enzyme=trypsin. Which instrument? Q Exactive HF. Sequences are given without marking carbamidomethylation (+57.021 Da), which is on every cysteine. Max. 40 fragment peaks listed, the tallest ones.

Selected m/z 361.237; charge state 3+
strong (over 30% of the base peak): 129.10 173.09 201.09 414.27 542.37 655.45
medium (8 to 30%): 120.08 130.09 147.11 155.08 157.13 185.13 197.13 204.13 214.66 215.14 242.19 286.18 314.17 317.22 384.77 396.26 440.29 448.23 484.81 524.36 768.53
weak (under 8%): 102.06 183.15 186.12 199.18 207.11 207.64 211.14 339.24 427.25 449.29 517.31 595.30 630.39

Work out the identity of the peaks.
147.11: y1 +K
204.13: y2 +G
317.22: y3 +L
414.27: y4 +P
207.64: y4++
542.37: y5 +K
655.45: y6 +L
768.53: y7 +I
384.77: y7++
449.29: y8++ +E
484.81: y9++ +A
185.13: b2 +IA
314.17: b3 +E
427.25: b4 +I
129.10: y1-H2O
130.09: y1-NH3
186.12: y2-H2O
396.26: y4-H2O
440.29: y8-H2O++
157.13: a2
286.18: a3
173.09: int AE-CO
183.15: int PL-CO
201.09: int AE
211.14: int PL
242.19: int LK
339.24: int LKP
102.06: imm(E)

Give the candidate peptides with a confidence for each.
{"IAEILKPLGK": "very strong, 99%"}

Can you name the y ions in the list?
y1, y2, y3, y4, y5, y6, y7, y8 and y9.

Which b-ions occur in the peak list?
b2, b3 and b4.

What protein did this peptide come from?
Protein-export membrane protein SecF (secF, B9L685, Nautilia profundicola), residues 107 to 116.